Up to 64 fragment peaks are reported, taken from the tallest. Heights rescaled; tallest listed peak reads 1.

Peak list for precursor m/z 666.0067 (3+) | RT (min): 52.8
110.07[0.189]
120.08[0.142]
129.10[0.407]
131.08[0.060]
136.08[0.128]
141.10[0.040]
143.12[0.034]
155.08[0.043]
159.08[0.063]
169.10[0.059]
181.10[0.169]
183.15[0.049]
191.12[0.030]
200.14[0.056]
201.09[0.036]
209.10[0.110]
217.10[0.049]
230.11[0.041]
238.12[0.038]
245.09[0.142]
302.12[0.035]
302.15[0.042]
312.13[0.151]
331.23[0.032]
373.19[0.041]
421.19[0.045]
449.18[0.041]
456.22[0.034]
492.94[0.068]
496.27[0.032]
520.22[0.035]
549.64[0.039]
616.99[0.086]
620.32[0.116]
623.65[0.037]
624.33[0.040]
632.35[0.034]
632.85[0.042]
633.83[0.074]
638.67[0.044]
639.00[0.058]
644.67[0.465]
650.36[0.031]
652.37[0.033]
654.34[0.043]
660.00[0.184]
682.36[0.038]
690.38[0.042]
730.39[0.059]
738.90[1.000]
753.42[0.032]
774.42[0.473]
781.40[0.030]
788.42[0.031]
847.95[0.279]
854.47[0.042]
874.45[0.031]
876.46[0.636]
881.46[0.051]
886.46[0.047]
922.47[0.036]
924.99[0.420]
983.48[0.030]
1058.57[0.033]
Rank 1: M(+15.99)PGFAPLTSRGSQQYRAL - high, 99%
Modifications: oxidation on M1; Molecular formula: C87H138N26O26S; Calculated mass: 1994.9996 Da; Precursor mass error: -0.7 ppm; Backbone bonds with an ion: 9 of 17; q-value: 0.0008; Observed mass: 1994.998 Da; Stretches of unproven order: T8-R10, G11-Q13, Q14-L18
Annotation: [(120.08, "imm(F)"), (136.08, "imm(Y)"), (141.10, "internal AP-CO"), (155.08, "internal PG"), (169.10, "internal AP"), (181.10, "b2-CH4SO"), (217.10, "a2"), (238.12, "b3-CH4SO"), (245.09, "b2"), (302.12, "b3"), (302.15, "internal PGF"), (373.19, "internal PGFA"), (421.19, "a4"), (449.18, "b4"), (456.22, "b5-CH4SO"), (520.22, "b5"), (616.99, "y17 3+"), (633.83, "y11 2+"), (644.67, "p-CH4SO 3+"), (650.36, "y5"), (660.00, "p-H2O 3+"), (690.38, "y12 2+"), (730.39, "y13-NH3 2+"), (738.90, "y13 2+"), (774.42, "y14 2+"), (847.95, "y15 2+"), (876.46, "y16 2+"), (922.47, "y8"), (924.99, "y17 2+")]

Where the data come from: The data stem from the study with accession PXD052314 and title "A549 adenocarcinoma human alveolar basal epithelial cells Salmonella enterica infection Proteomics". Species in the dataset: Escherichia coli and Homo sapiens. A549 cells infected with Salmonella enterica; MAPP proteasome-peptide isolation, proteasome pull-down and whole-cell extract; trypsin digestion for shotgun; label-free LC-MS/MS on Orbitrap Exploris 480. Experimental condition: strain: A549; material: cells. The peptides were not produced by a protease digestion step. Fragment spectra were generated by HCD and measured on Orbitrap Exploris 480.